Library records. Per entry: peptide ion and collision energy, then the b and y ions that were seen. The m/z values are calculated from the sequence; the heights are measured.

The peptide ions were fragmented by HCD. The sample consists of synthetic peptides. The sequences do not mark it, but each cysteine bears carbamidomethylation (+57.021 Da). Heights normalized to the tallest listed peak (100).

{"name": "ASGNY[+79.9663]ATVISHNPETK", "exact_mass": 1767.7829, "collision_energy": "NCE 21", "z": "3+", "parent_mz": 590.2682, "peak_list": [[147.113, 1, "y1"], [159.076, 16, "b2"], [248.160, 13, "y2"], [330.141, 1, "b4"], [406.698, 4, "y7 2+"], [463.241, 7, "y8 2+"], [474.256, 4, "y4"], [512.775, 2, "y9 2+"], [563.299, 3, "y10 2+"], [573.170, 3, "b5"], [588.299, 2, "y5"], [598.817, 11, "y11 2+"], [648.274, 3, "b12 2+"], [720.332, 13, "y12 2+"], [725.358, 3, "y6"], [745.255, 1, "b7"], [761.322, 14, "b14 2+"], [777.353, 14, "y13 2+"], [805.864, 100, "y14 2+"], [812.390, 7, "y7"], [844.324, 4, "b8"], [849.380, 14, "y15 2+"], [925.474, 4, "y8"]]}

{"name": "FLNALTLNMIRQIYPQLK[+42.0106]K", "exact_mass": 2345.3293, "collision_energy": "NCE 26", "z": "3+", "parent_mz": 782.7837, "peak_list": [[147.113, 3, "y1"], [261.160, 23, "b2"], [317.218, 6, "y2"], [328.211, 1, "y5 2+"], [375.203, 18, "b3"], [430.302, 4, "y3"], [446.240, 17, "b4"], [559.324, 5, "b5"], [608.364, 7, "y9 2+"], [644.366, 4, "b11 2+"], [655.414, 30, "y5"], [660.372, 3, "b6"], [664.906, 5, "y10 2+"], [708.395, 9, "b12 2+"], [730.426, 5, "y11 2+"], [787.448, 15, "y12 2+"], [818.477, 15, "y6"], [843.990, 22, "y13 2+"], [894.514, 78, "y14 2+"], [951.056, 57, "y15 2+"], [986.574, 32, "y16 2+"], [1043.596, 100, "y17 2+"], [1059.620, 4, "y8"], [1100.138, 6, "y18 2+"], [1100.619, 7, "b18 2+"], [1415.783, 1, "b12"]]}

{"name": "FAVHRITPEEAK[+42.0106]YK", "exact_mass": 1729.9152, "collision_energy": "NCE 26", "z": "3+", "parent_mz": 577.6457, "peak_list": [[147.113, 5, "y1"], [219.113, 39, "b2"], [306.174, 6, "b5 2+"], [310.176, 7, "y2"], [318.181, 5, "b3"], [362.716, 10, "b6 2+"], [413.240, 47, "b7 2+"], [453.732, 35, "y7 2+"], [455.240, 3, "b4"], [461.767, 1, "b8 2+"], [480.282, 4, "y3"], [504.256, 5, "y8 2+"], [526.288, 7, "b9 2+"], [551.319, 9, "y4"], [590.809, 4, "b10 2+"], [611.341, 1, "b5"], [626.328, 2, "b11 2+"], [638.848, 14, "y10 2+"], [680.361, 14, "y5"], [707.378, 72, "y11 2+"], [711.380, 9, "b12 2+"], [724.425, 2, "b6"], [756.912, 100, "y12 2+"], [792.431, 31, "y13 2+"], [809.404, 6, "y6"], [825.473, 16, "b7"], [906.457, 46, "y7"], [1007.504, 4, "y8"]]}

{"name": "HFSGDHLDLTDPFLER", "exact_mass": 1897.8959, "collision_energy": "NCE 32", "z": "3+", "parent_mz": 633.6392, "peak_list": [[175.119, 23, "y1"], [285.135, 26, "b2"], [304.162, 2, "y2"], [331.187, 5, "y5 2+"], [341.141, 36, "b6 2+"], [397.683, 5, "b7 2+"], [417.246, 3, "y3"], [455.196, 64, "b8 2+"], [511.738, 10, "b9 2+"], [544.215, 26, "b5"], [564.314, 5, "y4"], [619.775, 10, "b11 2+"], [661.367, 100, "y5"], [678.351, 7, "y11 2+"], [681.274, 16, "b6"], [741.836, 2, "b13 2+"], [776.394, 11, "y6"], [877.441, 14, "y7"], [881.426, 6, "y15 2+"], [909.385, 3, "b8"], [990.525, 13, "y8"], [1105.552, 24, "y9"], [1218.636, 3, "y10"]]}

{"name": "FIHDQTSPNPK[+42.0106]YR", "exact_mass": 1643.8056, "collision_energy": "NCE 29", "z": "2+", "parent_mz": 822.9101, "peak_list": [[175.119, 6, "y1"], [338.182, 5, "y2"], [398.219, 22, "b3"], [513.246, 11, "b4"], [605.341, 9, "y4"], [641.304, 10, "b5"], [692.834, 100, "y11 2+"], [742.352, 8, "b6"], [749.376, 7, "y12 2+"], [816.436, 31, "y6"], [829.384, 6, "b7"], [903.468, 22, "y7"], [1004.516, 22, "y8"], [1040.480, 5, "b9"], [1132.575, 21, "y9"], [1247.601, 36, "y10"], [1307.638, 1, "b11"], [1384.660, 9, "y11"]]}

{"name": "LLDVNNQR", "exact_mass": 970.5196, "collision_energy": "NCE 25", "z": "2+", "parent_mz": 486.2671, "peak_list": [[175.119, 2, "y1"], [227.175, 29, "b2"], [303.178, 2, "y2"], [342.202, 16, "b3"], [373.183, 2, "y6 2+"], [417.220, 4, "y3"], [429.725, 8, "y7 2+"], [441.271, 2, "b4"], [531.263, 21, "y4"], [630.332, 17, "y5"], [745.359, 100, "y6"], [858.443, 11, "y7"]]}

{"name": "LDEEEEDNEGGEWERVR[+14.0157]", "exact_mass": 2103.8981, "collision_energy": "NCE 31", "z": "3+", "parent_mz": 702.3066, "peak_list": [[189.135, 9, "y1"], [229.118, 42, "b2"], [358.161, 13, "b3"], [380.217, 5, "y5 2+"], [444.304, 4, "y3"], [473.249, 3, "y7 2+"], [487.203, 5, "b4"], [501.759, 30, "y8 2+"], [566.281, 8, "y9 2+"], [623.302, 62, "y10 2+"], [680.816, 43, "y11 2+"], [745.337, 61, "y12 2+"], [759.426, 1, "y5"], [809.858, 96, "y13 2+"], [874.380, 62, "y14 2+"], [938.901, 90, "y15 2+"], [996.414, 100, "y16 2+"]]}